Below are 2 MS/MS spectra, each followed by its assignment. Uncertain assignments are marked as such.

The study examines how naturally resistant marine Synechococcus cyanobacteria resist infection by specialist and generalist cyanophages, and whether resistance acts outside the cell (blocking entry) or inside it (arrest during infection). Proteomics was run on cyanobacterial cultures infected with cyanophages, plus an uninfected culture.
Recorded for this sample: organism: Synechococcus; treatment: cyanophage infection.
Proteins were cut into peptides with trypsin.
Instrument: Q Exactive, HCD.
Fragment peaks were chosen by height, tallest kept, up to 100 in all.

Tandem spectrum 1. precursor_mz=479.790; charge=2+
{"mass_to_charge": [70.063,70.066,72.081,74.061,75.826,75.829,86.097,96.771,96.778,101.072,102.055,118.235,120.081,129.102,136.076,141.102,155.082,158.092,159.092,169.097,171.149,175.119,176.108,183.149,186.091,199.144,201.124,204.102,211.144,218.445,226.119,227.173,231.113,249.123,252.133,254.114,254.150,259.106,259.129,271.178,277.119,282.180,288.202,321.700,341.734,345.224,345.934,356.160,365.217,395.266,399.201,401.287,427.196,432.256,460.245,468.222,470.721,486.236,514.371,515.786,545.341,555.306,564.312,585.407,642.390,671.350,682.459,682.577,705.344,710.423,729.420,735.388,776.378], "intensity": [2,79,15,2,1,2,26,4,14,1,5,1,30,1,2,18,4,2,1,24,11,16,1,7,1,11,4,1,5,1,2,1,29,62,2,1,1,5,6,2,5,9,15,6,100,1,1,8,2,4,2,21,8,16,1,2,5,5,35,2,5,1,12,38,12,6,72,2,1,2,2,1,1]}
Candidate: EFPALILR 50%; or EFPALLLR 50%
What each peak is for the leading candidate: 175.119 = y1 | 288.202 = y2 | 401.287 = y3 | 514.371 = y4 | 585.407 = y5 | 682.459 = y6 | 341.734 = y6^2 | 277.119 = b2 | 158.092 = y1-17 | 271.178 = y2-17 | 259.106 = b2-18 | 356.160 = b3-18 | 427.196 = b4-18 | 102.055 = a1 | 249.123 = a2 | 141.102 = internal-PA-28 | 169.097 = internal-PA | 227.173 = internal-LI | 282.180 = internal-PAL | 395.266 = internal-PALI | 70.066 = immonium P | 86.097 = immonium L/I | 120.081 = immonium F

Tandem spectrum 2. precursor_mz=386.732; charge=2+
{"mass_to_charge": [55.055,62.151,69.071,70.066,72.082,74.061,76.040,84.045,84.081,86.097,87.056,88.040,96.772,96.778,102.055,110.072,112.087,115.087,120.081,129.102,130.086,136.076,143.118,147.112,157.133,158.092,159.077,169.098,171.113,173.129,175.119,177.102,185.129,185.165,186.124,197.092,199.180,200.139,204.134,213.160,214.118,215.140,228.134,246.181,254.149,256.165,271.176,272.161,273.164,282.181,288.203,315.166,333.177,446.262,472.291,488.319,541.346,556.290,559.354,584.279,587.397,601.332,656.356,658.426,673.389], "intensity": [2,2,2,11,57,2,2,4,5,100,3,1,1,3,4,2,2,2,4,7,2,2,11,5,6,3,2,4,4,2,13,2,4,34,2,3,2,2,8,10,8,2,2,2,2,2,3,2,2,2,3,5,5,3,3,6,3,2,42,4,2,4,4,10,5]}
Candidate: VNLIEGK 50%; or VNLLEGK 50%
What each peak is for the leading candidate: 147.112 = y1 | 204.134 = y2 | 333.177 = y3 | 446.262 = y4 | 673.389 = y6 | 214.118 = b2 | 129.102 = y1-18 | 130.086 = y1-17 | 315.166 = y3-18 | 656.356 = y6-17 | 197.092 = b2-17 | 186.124 = a2 | 200.139 = internal-NL-28 | 228.134 = internal-NL | 72.082 = immonium V | 84.045 = immonium E-18 | 84.081 = immonium K-17 | 86.097 = immonium L/I | 87.056 = immonium N | 102.055 = immonium E